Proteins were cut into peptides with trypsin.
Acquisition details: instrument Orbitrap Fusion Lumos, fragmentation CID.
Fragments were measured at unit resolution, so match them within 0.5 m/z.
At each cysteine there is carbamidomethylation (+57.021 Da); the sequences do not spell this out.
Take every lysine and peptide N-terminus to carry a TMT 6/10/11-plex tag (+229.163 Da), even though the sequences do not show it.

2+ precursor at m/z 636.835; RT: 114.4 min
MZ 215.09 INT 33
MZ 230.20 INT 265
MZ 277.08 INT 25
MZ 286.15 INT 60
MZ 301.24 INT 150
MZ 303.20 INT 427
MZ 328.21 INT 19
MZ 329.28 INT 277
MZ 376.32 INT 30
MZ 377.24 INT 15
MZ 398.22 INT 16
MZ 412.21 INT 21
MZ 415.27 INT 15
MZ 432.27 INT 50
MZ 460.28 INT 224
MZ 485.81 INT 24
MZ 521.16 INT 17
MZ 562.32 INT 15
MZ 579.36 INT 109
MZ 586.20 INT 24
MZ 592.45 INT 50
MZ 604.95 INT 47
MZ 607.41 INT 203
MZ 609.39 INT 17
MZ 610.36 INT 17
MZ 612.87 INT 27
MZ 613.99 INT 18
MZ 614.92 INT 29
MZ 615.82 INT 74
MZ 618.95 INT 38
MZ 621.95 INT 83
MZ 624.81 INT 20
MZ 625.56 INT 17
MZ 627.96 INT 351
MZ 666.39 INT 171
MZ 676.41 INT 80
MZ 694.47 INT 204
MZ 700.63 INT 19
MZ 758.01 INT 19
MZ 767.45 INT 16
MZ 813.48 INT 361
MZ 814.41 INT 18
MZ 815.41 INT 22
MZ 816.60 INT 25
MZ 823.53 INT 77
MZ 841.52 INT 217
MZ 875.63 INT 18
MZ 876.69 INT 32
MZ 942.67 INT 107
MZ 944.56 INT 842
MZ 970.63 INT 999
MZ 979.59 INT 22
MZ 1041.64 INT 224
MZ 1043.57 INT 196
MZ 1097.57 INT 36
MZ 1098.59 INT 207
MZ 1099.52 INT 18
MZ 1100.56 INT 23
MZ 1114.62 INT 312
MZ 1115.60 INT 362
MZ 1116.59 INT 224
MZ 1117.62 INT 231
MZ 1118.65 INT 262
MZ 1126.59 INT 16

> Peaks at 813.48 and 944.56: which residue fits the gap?
The step is 131.08; methionine (M) has residue mass 131.04 and matches it.

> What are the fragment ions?
303.20 is y3 +AGR; 579.36 is y5 +FE; 666.39 is y6 +S; 813.48 is y7 +F; 944.56 is y8 +M; 329.28 is b1 +V; 460.28 is b2 +M; 607.41 is b3 +F; 694.47 is b4 +S; 841.52 is b5 +F; 970.63 is b6 +E; 1041.64 is b7 +A; 1098.59 is b8 +G; 215.09 is y2-17; 286.15 is y3-17; 676.41 is b4-18; 823.53 is b5-18; 301.24 is a1; 627.96 is p-18^2; 814.41 is y7 M+1; 1099.52 is b8 M+1

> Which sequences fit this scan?
VMFSFEAGR
Probability: 99%
Next best: none

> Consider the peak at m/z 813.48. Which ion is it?
Ion: y7. m/z: 813.48. Corresponds to the last 7 residues (FSFEAGR), charge 1+.

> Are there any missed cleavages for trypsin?
Zero.